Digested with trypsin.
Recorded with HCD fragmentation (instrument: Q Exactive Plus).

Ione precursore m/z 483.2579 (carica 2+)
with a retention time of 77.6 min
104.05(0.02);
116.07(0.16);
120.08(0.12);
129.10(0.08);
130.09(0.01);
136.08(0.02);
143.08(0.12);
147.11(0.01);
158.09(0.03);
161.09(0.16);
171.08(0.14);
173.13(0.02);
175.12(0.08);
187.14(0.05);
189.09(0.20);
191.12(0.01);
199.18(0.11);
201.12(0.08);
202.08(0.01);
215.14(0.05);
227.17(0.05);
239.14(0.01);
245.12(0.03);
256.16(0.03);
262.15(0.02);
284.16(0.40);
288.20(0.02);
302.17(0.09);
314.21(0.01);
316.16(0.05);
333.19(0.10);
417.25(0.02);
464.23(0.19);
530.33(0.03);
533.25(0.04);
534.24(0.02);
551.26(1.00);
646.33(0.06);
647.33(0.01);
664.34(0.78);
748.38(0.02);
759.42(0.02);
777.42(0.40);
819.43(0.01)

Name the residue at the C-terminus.
It is arginine (R).

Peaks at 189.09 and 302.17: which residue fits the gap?
They sit 113.08 apart, and that matches leucine or isoleucine (L/I) (residue mass 113.08).

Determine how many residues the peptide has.
9 residues.

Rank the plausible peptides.
STLLSMASR
Certainty: secure

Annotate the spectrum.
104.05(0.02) imm. M;
116.07(0.16) unassigned;
120.08(0.12) unassigned;
129.10(0.08) unassigned;
130.09(0.01) unassigned;
136.08(0.02) unassigned;
143.08(0.12) unassigned;
147.11(0.01) unassigned;
158.09(0.03) y1-NH3;
161.09(0.16) a2;
171.08(0.14) b2-H2O;
173.13(0.02) int LS-CO;
175.12(0.08) y1;
187.14(0.05) int TL-CO;
189.09(0.20) b2;
191.12(0.01) unassigned;
199.18(0.11) int LL-CO;
201.12(0.08) int LS;
202.08(0.01) unassigned;
215.14(0.05) int TL;
227.17(0.05) int LL;
239.14(0.01) unassigned;
245.12(0.03) y2-NH3;
256.16(0.03) unassigned;
262.15(0.02) y2;
284.16(0.40) b3-H2O;
288.20(0.02) unassigned;
302.17(0.09) b3;
314.21(0.01) int LLS;
316.16(0.05) y3-NH3;
333.19(0.10) y3;
417.25(0.02) unassigned;
464.23(0.19) y4;
530.33(0.03) unassigned;
533.25(0.04) y5-H2O;
534.24(0.02) y5-NH3;
551.26(1.00) y5;
646.33(0.06) y6-H2O;
647.33(0.01) unassigned;
664.34(0.78) y6;
748.38(0.02) unassigned;
759.42(0.02) y7-H2O;
777.42(0.40) y7;
819.43(0.01) unassigned